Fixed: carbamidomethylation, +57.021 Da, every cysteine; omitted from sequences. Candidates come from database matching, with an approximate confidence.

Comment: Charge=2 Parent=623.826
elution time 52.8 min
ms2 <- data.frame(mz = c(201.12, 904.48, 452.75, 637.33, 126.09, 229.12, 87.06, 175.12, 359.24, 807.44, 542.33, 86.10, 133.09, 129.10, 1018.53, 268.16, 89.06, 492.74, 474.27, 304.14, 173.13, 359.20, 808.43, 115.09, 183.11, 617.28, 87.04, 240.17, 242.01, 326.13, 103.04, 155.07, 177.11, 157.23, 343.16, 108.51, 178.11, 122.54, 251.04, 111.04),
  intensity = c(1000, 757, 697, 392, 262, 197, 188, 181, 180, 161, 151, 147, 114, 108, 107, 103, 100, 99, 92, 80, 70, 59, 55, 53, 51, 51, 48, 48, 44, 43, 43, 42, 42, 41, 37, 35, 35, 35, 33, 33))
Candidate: DLNPK[Acetyl]YDAIR (firm)
Matched intensity: 76%
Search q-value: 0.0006
Protein: Fermitin family homolog 2 (FERMT2, Q96AC1)
Residues: 281-290
Peaks accounted for:
201.12  a2
904.48  y7
452.75  y7(2+)
637.33  y5
126.09  immonium K(ac)-17
229.12  b2
87.06  immonium N
175.12  y1
359.24  y3
807.44  y6
86.10  immonium L/I
1018.53  y8
268.16  internal-PK[Acetyl]
474.27  y4
240.17  internal-PK[Acetyl]-28
326.13  b3-17
343.16  b3

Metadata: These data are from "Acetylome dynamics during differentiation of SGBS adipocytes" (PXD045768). Source species: Homo sapiens. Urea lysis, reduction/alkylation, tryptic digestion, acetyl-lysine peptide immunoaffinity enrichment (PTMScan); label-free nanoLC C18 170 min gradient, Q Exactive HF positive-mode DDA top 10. Recorded for this sample: strain: SGBS; material: differentiating adipocytes (cells); treatment: adipogenic differentiation; extract: acetyl-lysine immunoaffinity enriched peptides. The peptides result from digestion with trypsin. Note that the instrument was Q Exactive HF.